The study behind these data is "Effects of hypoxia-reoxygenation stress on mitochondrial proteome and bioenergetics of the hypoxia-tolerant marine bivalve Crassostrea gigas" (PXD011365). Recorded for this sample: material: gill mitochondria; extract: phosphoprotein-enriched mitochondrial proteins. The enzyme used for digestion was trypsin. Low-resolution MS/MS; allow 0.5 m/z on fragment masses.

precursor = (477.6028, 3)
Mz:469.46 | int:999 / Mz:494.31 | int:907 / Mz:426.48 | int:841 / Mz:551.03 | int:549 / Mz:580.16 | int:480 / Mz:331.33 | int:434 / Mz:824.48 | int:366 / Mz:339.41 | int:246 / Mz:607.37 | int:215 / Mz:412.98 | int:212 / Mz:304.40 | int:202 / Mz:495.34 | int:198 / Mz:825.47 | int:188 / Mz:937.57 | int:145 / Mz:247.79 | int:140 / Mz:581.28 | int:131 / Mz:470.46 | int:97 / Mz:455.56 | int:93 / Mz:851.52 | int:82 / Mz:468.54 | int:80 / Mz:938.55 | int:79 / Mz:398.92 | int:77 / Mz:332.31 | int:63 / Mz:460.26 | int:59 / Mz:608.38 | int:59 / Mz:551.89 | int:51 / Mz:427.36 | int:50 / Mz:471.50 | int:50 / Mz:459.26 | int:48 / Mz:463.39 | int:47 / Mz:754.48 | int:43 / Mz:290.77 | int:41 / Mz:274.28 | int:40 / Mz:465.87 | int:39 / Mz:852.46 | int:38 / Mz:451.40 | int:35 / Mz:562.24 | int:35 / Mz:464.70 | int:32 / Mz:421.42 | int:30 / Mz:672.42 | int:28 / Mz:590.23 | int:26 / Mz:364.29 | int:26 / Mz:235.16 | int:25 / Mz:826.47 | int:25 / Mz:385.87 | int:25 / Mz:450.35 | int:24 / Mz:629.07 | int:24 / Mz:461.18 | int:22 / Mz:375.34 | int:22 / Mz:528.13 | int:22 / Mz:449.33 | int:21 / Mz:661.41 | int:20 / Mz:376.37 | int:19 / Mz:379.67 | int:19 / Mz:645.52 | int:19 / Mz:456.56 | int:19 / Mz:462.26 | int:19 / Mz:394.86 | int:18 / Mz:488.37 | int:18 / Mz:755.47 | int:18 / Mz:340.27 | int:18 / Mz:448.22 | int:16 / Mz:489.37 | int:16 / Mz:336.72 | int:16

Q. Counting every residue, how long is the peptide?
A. 12 residues.

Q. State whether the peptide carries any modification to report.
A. No reportable modification.

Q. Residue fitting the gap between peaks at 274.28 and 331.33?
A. The spacing of 57.05 matches glycine (G), whose residue mass is 57.02.

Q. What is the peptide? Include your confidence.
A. HPFVVPFLYGVR
Reliability: 99%

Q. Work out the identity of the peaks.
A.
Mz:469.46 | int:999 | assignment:b8(2+) / Mz:494.31 | int:907 | assignment:y4 / Mz:426.48 | int:841 | assignment:y7(2+) / Mz:551.03 | int:549 | assignment:b9(2+) / Mz:580.16 | int:480 | assignment:n/a / Mz:331.33 | int:434 | assignment:y3 / Mz:824.48 | int:366 | assignment:b7 / Mz:339.41 | int:246 | assignment:b6(2+) / Mz:607.37 | int:215 | assignment:y5 / Mz:412.98 | int:212 | assignment:b7(2+) / Mz:304.40 | int:202 | assignment:y5(2+) / Mz:495.34 | int:198 | assignment:y4 M+1 / Mz:825.47 | int:188 | assignment:b7 M+1 / Mz:937.57 | int:145 | assignment:b8 / Mz:247.79 | int:140 | assignment:y4(2+) / Mz:581.28 | int:131 | assignment:n/a / Mz:470.46 | int:97 | assignment:n/a / Mz:455.56 | int:93 | assignment:n/a / Mz:851.52 | int:82 | assignment:y7 / Mz:468.54 | int:80 | assignment:n/a / Mz:938.55 | int:79 | assignment:b8 M+1 / Mz:398.92 | int:77 | assignment:n/a / Mz:332.31 | int:63 | assignment:n/a / Mz:460.26 | int:59 | assignment:n/a / Mz:608.38 | int:59 | assignment:y5 M+1 / Mz:551.89 | int:51 | assignment:n/a / Mz:427.36 | int:50 | assignment:n/a / Mz:471.50 | int:50 | assignment:n/a / Mz:459.26 | int:48 | assignment:n/a / Mz:463.39 | int:47 | assignment:n/a / Mz:754.48 | int:43 | assignment:y6 / Mz:290.77 | int:41 | assignment:b5(2+) / Mz:274.28 | int:40 | assignment:y2 / Mz:465.87 | int:39 | assignment:n/a / Mz:852.46 | int:38 | assignment:y7 M+1 / Mz:451.40 | int:35 | assignment:n/a / Mz:562.24 | int:35 | assignment:n/a / Mz:464.70 | int:32 | assignment:n/a / Mz:421.42 | int:30 | assignment:n/a / Mz:672.42 | int:28 | assignment:n/a / Mz:590.23 | int:26 | assignment:n/a / Mz:364.29 | int:26 | assignment:b3-H2O / Mz:235.16 | int:25 | assignment:b2 / Mz:826.47 | int:25 | assignment:n/a / Mz:385.87 | int:25 | assignment:n/a / Mz:450.35 | int:24 | assignment:n/a / Mz:629.07 | int:24 | assignment:b11(2+) / Mz:461.18 | int:22 | assignment:n/a / Mz:375.34 | int:22 | assignment:n/a / Mz:528.13 | int:22 | assignment:n/a / Mz:449.33 | int:21 | assignment:n/a / Mz:661.41 | int:20 | assignment:n/a / Mz:376.37 | int:19 | assignment:n/a / Mz:379.67 | int:19 | assignment:n/a / Mz:645.52 | int:19 | assignment:n/a / Mz:456.56 | int:19 | assignment:n/a / Mz:462.26 | int:19 | assignment:n/a / Mz:394.86 | int:18 | assignment:n/a / Mz:488.37 | int:18 | assignment:n/a / Mz:755.47 | int:18 | assignment:y6 M+1 / Mz:340.27 | int:18 | assignment:n/a / Mz:448.22 | int:16 | assignment:n/a / Mz:489.37 | int:16 | assignment:n/a / Mz:336.72 | int:16 | assignment:n/a

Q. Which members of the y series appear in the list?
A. y2, y3, y4, y5, y6 and y7.

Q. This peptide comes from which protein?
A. Small ribosomal subunit protein uS2m (A0A8W8KRE3), residues 134 to 145 (other genes whose proteins hold it: 1).

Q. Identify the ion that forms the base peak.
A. m/z 469.46 represents b8(2+), namely the first 8 residues (HPFVVPFL), charge 2+.

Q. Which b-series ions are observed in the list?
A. b2, b5, b6, b7, b8, b9 and b11.